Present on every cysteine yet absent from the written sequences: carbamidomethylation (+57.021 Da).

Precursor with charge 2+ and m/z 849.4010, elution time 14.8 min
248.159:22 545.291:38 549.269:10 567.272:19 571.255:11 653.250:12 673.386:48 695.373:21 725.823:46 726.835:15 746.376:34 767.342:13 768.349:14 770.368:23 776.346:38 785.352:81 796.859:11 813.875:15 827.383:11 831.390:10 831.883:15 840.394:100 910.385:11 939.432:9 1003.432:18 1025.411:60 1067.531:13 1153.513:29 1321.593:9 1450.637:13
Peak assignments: 248.16 y2, 545.29 y5, 673.39 y6, 725.82 b13++, 767.34 b14-H2O++, 770.37 y13++, 776.35 b14++, 813.88 y14++, 840.39 prec-H2O++, 910.39 b8, 939.43 y8, 1025.41 b9, 1067.53 y9, 1153.51 b10, 1321.59 b12, 1450.64 b13
Call: ASSQQEKEDKPAETK, carrying a sodium ion in place of a proton (+21.982 Da) at an undetermined site
Conf.: probable
From protein: LIM domain and actin-binding protein 1 (LIMA1, Q9UHB6); Location: 512-526; Taxon: Homo sapiens

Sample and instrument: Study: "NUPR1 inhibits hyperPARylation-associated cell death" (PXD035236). Organism of origin: Homo sapiens. Sample details: strain: MiaPaCa-2; material: cell lysate immunoprecipitate; genotype: GFP-NUPR1 overexpression; treatment: glucose starvation; time: 24 h; extract: anti-GFP immunoprecipitation (GFP-Trap). Digest: trypsin. Precursors were fragmented using HCD; instrument: Q Exactive Plus.